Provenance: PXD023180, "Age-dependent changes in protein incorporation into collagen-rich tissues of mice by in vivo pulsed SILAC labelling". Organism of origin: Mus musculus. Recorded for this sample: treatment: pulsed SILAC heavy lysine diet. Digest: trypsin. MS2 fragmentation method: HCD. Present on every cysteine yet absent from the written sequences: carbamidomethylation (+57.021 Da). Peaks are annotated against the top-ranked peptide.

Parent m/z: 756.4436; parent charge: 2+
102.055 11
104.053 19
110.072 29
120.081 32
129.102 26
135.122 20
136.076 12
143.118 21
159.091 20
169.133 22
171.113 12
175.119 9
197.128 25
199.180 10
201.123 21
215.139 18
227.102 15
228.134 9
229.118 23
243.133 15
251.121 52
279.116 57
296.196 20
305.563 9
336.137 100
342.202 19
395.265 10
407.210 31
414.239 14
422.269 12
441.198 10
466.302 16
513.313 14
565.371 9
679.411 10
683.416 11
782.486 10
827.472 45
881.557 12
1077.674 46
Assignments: 336.137: b(3), 279.116: b(2), 251.121: a(2), 1077.674: y(10), 120.081: imm F, 197.128: internal-VP, 169.133: internal-VP-CO, 143.118: internal-VA-CO, 296.196: internal-VPV, 135.122: y(1)-H2O, 104.053: imm M, 466.302: internal-PVVVA, 513.313: y(4), 171.113: internal-VA, 881.557: y(8), 683.416: y(6), 395.265: internal-VPVV, 782.486: y(7), 565.371: internal-PVVVAV
Candidate peptides: {"MFGVPVVVAVNVFK(+6)": "99%"}
Modified residues: a heavy SILAC label on K14 | Molecular formula: C67[13C]6H116N16O16S | Mass error: +3.3 ppm | Bonds covered: 7 of 13 | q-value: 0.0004 | Taxon: Mus musculus | Residues whose order the peaks leave open: M1-F2, P5-V6, A9-V10, N11-K14